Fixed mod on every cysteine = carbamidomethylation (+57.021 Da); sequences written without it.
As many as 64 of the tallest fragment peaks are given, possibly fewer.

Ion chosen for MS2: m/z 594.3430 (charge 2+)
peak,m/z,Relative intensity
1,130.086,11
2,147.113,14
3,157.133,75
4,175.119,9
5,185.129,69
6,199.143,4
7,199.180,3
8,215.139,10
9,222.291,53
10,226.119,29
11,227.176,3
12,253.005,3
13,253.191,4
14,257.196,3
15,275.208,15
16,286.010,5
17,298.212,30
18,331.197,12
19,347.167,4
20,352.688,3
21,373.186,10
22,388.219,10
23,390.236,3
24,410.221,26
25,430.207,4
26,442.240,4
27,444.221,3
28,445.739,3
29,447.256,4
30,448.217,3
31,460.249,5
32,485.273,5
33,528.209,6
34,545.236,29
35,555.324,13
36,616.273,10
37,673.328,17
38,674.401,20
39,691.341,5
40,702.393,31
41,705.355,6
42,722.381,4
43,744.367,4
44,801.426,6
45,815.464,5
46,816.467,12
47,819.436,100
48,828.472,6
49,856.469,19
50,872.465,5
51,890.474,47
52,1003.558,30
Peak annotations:
- 130.086: y1-NH3
- 147.113: y1
- 157.133: a2
- 185.129: b2
- 199.180: internal-II-CO
- 226.119: internal-PQ
- 227.176: internal-II
- 257.196: y2-H2O
- 275.208: y2
- 298.212: b3
- 352.688: y6-H2O 2+
- 373.186: internal-PQF
- 390.236: y3
- 410.221: y7 2+
- 430.207: internal-PQFG
- 444.221: internal-APQF
- 445.739: y8 2+
- 447.256: y4
- 448.217: internal-FGDK
- 545.236: internal-PQFGD
- 673.328: internal-PQFGDK
- 705.355: y6-NH3
- 722.381: y6
- 801.426: y7-H2O
- 819.436: y7
- 872.465: y8-H2O
- 890.474: y8
- 1003.558: y9
Assignment: AIIAPQFGDKK
Confidence in the match: 99%
Close rivals: none
Modified residues: none
Error: +0.4 ppm
Explained intensity: 68%
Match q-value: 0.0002
Source protein: Agmatine deiminase (KK1_002990, A0A151SPM6)
Organism: Cajanus cajan
Measured neutral mass: 1186.671 Da

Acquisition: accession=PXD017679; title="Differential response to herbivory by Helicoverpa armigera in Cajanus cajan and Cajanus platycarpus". The sample analysed here came from Cajanus cajan. Sample details: material: leaf. Proteolysis: trypsin. Acquired on Q Exactive HF.